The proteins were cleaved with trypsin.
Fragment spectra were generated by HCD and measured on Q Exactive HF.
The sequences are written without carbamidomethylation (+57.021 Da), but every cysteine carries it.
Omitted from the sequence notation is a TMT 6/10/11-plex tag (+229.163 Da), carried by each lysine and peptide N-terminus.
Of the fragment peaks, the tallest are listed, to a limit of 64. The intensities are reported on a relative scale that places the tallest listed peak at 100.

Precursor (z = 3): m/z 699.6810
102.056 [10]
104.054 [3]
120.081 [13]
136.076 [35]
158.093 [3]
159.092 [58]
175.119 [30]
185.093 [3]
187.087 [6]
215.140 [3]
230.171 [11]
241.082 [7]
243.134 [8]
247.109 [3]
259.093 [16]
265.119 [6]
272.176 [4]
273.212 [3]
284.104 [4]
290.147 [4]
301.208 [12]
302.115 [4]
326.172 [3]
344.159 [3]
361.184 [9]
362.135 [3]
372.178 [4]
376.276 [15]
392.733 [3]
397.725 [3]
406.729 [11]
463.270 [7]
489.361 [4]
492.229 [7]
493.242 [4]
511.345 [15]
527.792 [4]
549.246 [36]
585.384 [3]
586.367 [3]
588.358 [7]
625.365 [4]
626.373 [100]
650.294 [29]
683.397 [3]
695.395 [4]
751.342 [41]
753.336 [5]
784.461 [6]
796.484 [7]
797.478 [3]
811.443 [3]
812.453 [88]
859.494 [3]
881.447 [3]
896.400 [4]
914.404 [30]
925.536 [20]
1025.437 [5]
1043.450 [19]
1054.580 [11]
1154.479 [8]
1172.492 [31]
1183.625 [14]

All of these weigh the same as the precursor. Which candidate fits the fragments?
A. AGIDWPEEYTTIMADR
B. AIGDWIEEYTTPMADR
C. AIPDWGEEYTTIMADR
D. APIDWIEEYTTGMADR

D: APIDWIEEYTTGMADR.

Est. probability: 99%
Peak identities: b4 at 626.373, b5 at 812.453, imm. W at 159.092, y7 at 751.342, y5 at 549.246, imm. Y at 136.076, y10 at 1172.492, y8 at 914.404, y1 at 175.119, y6 at 650.294, b6 at 925.536, y9 at 1043.450, int EE at 259.093, b3 at 511.345, b8 at 1183.625, b1 at 301.208, b7 at 1054.580, tag ion at 230.171, imm. E at 102.056, y3 at 361.184, int IE at 243.134, y10-H2O at 1154.479, y4 at 492.229, int EE-H2O at 241.082, int YT at 265.119, a5 at 784.461, y9-H2O at 1025.437, y2 at 290.147, int DW at 302.115, int IEE at 372.178, y8-H2O at 896.400, int IE-CO at 215.140, y3-NH3 at 344.159, int YT-H2O at 247.109, imm. M at 104.054, int PID at 326.172, y1-NH3 at 158.093, a1 at 273.212